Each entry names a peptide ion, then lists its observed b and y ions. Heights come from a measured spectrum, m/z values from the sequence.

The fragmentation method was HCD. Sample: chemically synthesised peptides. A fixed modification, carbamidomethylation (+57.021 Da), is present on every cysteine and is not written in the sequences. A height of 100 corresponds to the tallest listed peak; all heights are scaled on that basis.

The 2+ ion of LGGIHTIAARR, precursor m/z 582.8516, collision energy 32
175.1190 ... 100 y1+
412.7461 ... 51 y7++
990.5844 ... 36 b10+
687.4260 ... 30 y6+
526.3096 ... 26 y10++
478.2773 ... 25 b5+
497.7989 ... 21 y9++
228.1343 ... 18 b3+
579.3250 ... 17 b6+
586.3784 ... 14 y5+
824.4849 ... 14 y7+
473.2943 ... 13 y4+
495.7958 ... 11 b10++
469.2881 ... 9 y8++
763.4461 ... 7 b8+
171.1128 ... 5 b2+
692.4090 ... 5 b7+
341.2183 ... 3 b4+

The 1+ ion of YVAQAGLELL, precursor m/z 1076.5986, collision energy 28
832.4199 ... 100 b8+
533.2719 ... 68 b5+
703.3774 ... 62 b7+
462.2347 ... 60 b4+
263.1390 ... 47 b2+
590.2933 ... 41 b6+
945.5040 ... 38 b9+
334.1761 ... 26 b3+
743.4298 ... 18 y7+
374.2286 ... 10 y3+
245.1860 ... 8 y2+
132.1019 ... 5 y1+

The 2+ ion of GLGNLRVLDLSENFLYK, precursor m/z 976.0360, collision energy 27
764.9095 ... 100 b14++
938.5418 ... 96 b9+
310.1761 ... 94 y2+
1013.5302 ... 76 y8+
1641.8959 ... 71 b15+
691.3754 ... 65 b13++
1528.8118 ... 38 b14+
1267.7004 ... 33 b12+
423.2602 ... 30 y3+
821.4516 ... 29 b15++
1051.6259 ... 29 b10+
147.1128 ... 27 y1+
1381.7434 ... 27 b13+
902.9832 ... 22 b16++
1804.9592 ... 22 b16+
684.3715 ... 21 y5+
634.3539 ... 17 b12++
823.5148 ... 17 b8+
570.3286 ... 15 y4+
900.4462 ... 15 y7+
805.4510 ... 13 y13++
1128.5571 ... 13 y9+
1138.6578 ... 12 b11+
890.9832 ... 10 y15++
1340.7096 ... 10 y11+
611.3624 ... 9 b6+
1241.6412 ... 9 y10+
710.4308 ... 5 b7+
171.1128 ... 3 b2+
569.8326 ... 3 b11++

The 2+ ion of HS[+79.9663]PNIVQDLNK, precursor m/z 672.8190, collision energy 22
1040.5735 ... 100 y9+
305.0645 ... 92 b2+
716.3937 ... 38 y6+
971.3983 ... 32 b8+
374.2398 ... 29 y3+
629.2443 ... 28 b5+
728.3127 ... 24 b6+
617.3253 ... 22 y5+
261.1557 ... 20 y2+
489.2667 ... 20 y4+
856.3713 ... 17 b7+
1084.4823 ... 17 b9+
1207.5719 ... 15 y10+
1198.5253 ... 12 b10+
147.1128 ... 7 y1+
516.1602 ... 5 b4+
604.2896 ... 5 y10++